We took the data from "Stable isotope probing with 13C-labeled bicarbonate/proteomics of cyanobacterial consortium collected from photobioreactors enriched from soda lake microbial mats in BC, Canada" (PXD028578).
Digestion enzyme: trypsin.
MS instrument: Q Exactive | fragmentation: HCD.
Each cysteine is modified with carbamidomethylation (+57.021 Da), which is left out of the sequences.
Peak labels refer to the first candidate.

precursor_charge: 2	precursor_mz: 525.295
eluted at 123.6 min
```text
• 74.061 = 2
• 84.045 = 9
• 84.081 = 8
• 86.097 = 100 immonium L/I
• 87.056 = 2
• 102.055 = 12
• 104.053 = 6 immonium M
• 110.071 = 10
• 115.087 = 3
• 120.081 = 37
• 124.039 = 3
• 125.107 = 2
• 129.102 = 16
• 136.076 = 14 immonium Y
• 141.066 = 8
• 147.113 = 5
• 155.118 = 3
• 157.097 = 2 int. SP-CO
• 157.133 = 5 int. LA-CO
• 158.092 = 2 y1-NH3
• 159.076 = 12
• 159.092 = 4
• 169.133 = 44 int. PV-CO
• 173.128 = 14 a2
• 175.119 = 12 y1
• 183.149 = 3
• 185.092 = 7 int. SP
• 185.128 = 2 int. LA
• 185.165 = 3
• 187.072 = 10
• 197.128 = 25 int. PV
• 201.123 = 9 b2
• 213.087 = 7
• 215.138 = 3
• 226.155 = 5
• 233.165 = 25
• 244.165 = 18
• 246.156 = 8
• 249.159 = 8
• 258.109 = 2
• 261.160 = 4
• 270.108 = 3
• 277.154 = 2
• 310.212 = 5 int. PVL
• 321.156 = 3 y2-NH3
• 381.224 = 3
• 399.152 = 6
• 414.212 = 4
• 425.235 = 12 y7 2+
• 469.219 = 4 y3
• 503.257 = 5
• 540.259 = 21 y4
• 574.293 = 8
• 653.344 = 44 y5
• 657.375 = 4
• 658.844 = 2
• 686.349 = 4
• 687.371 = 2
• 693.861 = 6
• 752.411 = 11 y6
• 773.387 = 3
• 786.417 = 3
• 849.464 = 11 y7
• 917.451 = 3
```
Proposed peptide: LSPVLAMYR, high, 99%
Modifications: none; Monoisotopic mass: 1048.5739 Da; Share of listed intensity explained: 55%; Bond coverage: 6 of 8; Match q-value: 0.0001; Measured neutral mass: 1048.575 Da; Residues whose order the peaks leave open: L1-S2, M7-Y8